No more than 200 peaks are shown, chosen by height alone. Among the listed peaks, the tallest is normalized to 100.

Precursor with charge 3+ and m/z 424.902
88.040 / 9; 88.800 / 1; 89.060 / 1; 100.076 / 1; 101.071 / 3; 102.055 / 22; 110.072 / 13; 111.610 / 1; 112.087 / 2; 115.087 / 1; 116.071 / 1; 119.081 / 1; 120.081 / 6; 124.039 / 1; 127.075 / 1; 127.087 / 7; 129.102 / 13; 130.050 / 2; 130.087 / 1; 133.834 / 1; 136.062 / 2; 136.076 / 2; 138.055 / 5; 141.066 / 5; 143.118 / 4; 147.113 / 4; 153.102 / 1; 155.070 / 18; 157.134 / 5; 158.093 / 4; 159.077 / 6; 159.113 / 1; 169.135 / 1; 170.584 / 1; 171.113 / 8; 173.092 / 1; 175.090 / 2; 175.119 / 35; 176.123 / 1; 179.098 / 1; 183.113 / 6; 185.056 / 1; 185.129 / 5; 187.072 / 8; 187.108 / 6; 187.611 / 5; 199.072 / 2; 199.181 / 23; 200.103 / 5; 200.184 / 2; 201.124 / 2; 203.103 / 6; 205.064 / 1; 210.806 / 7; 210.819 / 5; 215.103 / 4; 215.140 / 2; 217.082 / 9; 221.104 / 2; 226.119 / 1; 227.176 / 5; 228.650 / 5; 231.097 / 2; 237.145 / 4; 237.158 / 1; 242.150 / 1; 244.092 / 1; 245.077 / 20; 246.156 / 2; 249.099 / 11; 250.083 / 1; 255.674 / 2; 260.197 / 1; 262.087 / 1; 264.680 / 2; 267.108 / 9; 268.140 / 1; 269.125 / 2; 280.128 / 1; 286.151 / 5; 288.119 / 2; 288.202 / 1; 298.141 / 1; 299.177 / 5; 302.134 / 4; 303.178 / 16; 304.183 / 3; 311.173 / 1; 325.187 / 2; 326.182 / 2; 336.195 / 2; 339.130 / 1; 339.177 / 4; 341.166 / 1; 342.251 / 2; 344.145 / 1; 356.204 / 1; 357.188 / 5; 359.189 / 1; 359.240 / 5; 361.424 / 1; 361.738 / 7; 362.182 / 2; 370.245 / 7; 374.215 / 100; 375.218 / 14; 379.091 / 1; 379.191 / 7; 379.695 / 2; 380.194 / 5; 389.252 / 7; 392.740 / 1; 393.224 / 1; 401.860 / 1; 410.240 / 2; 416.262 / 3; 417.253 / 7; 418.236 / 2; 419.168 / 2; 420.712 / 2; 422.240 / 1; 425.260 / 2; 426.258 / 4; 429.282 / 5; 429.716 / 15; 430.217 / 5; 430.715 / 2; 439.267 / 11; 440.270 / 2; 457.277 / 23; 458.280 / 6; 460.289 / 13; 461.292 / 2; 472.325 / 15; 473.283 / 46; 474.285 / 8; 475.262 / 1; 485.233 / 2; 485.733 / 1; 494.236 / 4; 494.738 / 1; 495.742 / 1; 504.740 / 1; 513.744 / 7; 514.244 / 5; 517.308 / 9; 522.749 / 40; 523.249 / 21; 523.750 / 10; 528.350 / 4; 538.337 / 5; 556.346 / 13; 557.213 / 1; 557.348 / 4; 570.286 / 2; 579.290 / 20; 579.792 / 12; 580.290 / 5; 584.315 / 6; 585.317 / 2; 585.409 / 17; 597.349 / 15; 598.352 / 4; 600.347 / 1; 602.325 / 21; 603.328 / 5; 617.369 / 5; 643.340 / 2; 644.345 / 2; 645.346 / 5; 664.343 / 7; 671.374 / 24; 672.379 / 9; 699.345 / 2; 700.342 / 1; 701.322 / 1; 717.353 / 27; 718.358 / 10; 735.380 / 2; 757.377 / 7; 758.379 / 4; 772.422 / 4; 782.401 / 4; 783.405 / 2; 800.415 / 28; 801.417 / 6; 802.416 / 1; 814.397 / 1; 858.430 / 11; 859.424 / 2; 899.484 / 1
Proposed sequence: KAGLSVDEVAQR (prob. 99%)
Modified residues: none
Formula: C53H93N17O19
Theoretical neutral mass: 1271.6834 Da
Explained intensity: 50%
Bond coverage: 8 of 11
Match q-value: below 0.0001
Organism: Cupriavidus necator
Peaks accounted for: y1 175.119; y2 303.178; y3 374.215; y4 473.283; y4^2 237.145; y5 602.325; y6 717.353; b4 370.245; b5 457.277; b6 556.346; b7 671.374; b8 800.415; b9 899.484; y1-NH3 158.093; y2-NH3 286.151; y3-H2O 356.204; y3-NH3 357.188; y3-NH3^2 179.098; y5-H2O 584.315; y6-H2O 699.345; b2-NH3 183.113; b3-H2O^2 120.081; b5-H2O 439.267; b6-H2O 538.337; b8-H2O 782.401; a4 342.251; a5 429.282; a6 528.350; a8 772.422; int. GL-CO 143.118; int. SV-CO 159.113; int. GL 171.113; int. SV 187.108; int. AQ 200.103; int. LS 201.124; int. VD 215.103; int. DE-CO 217.082; int. AGL 242.150; int. DE 245.077; int. SVD 302.134; int. VDE 344.145; imm(D) 88.040; imm(Q) 101.071; imm(E) 102.055; imm(R-NH3) 112.087; y1 13C 176.123; y2 13C 304.183; y3 13C 375.218; b5-H2O 13C 440.270; b5 13C 458.280; y4 13C 474.285; b6 13C 557.348; y5-H2O 13C 585.317; y5 13C 603.328; b7 13C 672.379; y6-H2O 13C 700.342; y6 13C 718.358; b8-H2O 13C 783.405; b8 13C 801.417; b8 13C2 802.416

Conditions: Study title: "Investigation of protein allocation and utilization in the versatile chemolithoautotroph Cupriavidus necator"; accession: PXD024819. Taxonomy: Cupriavidus necator H16. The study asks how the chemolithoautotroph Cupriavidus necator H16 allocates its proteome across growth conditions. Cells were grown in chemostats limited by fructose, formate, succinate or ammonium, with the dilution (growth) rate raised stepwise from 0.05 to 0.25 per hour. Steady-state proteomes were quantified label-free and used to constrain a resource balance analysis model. Sample details: strain: H16 (DSM 428); genome: GCA_000009285.2; material: whole cells; setting: chemostat steady state; medium: minimal medium, ammonium limitation (fructose carbon source); dilution rate: 0.20 per hour. Protease: trypsin. Note that the data were acquired on Q Exactive HF with HCD fragmentation.